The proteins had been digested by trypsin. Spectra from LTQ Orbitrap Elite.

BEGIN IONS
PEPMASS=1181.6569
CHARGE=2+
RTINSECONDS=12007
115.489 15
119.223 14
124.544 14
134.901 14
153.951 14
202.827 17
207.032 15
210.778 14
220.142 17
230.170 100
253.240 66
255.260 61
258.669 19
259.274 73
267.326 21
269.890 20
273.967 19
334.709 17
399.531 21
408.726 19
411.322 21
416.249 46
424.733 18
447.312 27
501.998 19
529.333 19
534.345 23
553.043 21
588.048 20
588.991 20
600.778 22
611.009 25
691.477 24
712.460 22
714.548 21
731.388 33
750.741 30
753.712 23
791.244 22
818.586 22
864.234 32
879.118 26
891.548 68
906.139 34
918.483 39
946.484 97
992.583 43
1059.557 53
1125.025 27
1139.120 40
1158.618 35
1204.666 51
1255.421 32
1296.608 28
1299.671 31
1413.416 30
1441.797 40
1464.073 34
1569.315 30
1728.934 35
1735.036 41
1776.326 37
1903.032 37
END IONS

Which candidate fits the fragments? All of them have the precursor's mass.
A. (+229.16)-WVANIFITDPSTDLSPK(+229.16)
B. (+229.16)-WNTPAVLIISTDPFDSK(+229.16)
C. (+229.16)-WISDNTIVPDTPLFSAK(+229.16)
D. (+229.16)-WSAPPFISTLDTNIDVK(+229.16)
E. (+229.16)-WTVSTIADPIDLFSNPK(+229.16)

Candidate C. Count of matched b and y ions: 1 for A, 1 for B, 11 for C, 1 for D and 1 for E.

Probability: 0.99
Fragment matches:
ion	m/z
y2	447.31
y3	534.35
y6	891.55
y7	992.58
y9	1204.67
b1	416.25
b2	529.33
b4	731.39
b6	946.48
b7	1059.56
b8	1158.62
y14-H2O	1728.93
a6	918.48
whole tag	230.17